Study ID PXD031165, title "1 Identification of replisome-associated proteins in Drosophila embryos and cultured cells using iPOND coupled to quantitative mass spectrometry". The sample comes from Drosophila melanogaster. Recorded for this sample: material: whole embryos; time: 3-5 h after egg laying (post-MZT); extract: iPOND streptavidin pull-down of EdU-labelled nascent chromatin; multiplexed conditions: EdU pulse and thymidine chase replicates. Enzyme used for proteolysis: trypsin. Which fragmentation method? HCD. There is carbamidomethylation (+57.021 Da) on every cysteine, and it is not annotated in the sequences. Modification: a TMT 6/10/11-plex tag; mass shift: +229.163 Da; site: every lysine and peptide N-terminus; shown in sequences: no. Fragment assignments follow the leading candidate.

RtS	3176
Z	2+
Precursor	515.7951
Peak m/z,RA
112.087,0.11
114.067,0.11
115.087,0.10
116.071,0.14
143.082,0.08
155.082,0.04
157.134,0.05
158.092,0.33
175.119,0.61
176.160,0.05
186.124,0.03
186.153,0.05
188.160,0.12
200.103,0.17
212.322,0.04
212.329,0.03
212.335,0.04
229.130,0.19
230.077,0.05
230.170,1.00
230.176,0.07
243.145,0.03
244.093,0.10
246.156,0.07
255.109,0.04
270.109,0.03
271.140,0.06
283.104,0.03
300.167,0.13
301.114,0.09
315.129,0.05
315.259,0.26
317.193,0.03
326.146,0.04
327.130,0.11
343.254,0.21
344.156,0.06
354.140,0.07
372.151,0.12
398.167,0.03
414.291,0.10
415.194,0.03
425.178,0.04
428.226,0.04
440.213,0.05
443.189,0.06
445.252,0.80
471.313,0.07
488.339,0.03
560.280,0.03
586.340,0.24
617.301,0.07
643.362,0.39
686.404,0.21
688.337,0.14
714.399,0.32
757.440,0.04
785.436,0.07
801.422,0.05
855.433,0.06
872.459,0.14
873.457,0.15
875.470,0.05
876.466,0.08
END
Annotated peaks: 230.17 (tag ion), 445.25 (y4), 175.12 (y1), 158.09 (y1-17), 714.40 (b4), 315.26 (a1), 586.34 (b3), 686.40 (a4), 343.25 (b1), 229.13 (y2-17), 200.10 (internal QA), 688.34 (y6), 300.17 (y3-17), 372.15 (internal QDQ), 112.09 (imm. R-17), 115.09 (internal AA-28), 244.09 (internal QD), 143.08 (internal AA), 785.44 (b5), 246.16 (y2), 471.31 (b2), 443.19 (internal QDQA), 271.14 (internal QAA), 315.13 (internal DQA), 428.23 (y4-17), 757.44 (a5), 317.19 (y3), 560.28 (y5)
ID: IQDQAAR, 99%
Formula: C40[13C]4H76N13[15N]O14; Precursor mass error: -1.3 ppm; Intensity explained: 69%; Protein match: C11.1, isoform A (c11.1, Q9W350); Position in protein: 299-305; Organism: Drosophila melanogaster; Neutral mass: 1029.576 Da